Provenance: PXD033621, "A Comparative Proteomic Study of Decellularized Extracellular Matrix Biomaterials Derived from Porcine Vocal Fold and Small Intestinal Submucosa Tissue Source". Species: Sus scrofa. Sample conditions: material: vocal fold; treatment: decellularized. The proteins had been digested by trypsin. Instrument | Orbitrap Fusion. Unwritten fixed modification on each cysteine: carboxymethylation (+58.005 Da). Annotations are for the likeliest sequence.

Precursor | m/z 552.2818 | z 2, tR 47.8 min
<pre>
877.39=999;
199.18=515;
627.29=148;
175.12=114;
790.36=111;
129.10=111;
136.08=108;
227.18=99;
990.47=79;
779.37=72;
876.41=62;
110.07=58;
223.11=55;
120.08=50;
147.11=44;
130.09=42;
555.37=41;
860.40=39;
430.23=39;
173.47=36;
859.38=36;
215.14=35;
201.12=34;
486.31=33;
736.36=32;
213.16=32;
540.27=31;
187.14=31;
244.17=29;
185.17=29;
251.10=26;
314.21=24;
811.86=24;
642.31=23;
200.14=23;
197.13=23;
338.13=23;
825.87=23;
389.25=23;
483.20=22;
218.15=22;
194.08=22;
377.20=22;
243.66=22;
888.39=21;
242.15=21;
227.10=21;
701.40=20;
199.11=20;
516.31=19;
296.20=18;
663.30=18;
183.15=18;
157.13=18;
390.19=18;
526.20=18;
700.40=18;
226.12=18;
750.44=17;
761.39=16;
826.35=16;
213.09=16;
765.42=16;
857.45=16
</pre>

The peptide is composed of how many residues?
Residues: 9.

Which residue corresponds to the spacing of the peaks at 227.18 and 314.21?
The gap equals 87.03 and corresponds to serine (S), which has a residue mass of 87.03.

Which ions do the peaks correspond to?
imm(Y) 136.08; y1 175.12; a2 199.18; IS internal 201.12; SY-CO internal 223.11; b2 227.18; SY internal 251.10; b3-H2O 296.20; b3 314.21; SYS internal 338.13; y3 377.20; y4 540.27; y5 627.29; y6 790.36; y7-H2O 859.38; y7 877.39; y8 990.47

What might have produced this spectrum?
LISYSYMAR
Posterior probability: 0.99

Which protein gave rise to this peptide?
Epoxide hydrolase 1 (EPHX1, P79381), residues 419 to 427 (other genes whose proteins hold it: 20).

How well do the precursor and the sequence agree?
Compared with the calculated m/z (552.2813), the error amounts to +0.8 ppm.

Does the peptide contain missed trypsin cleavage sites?
No site was missed.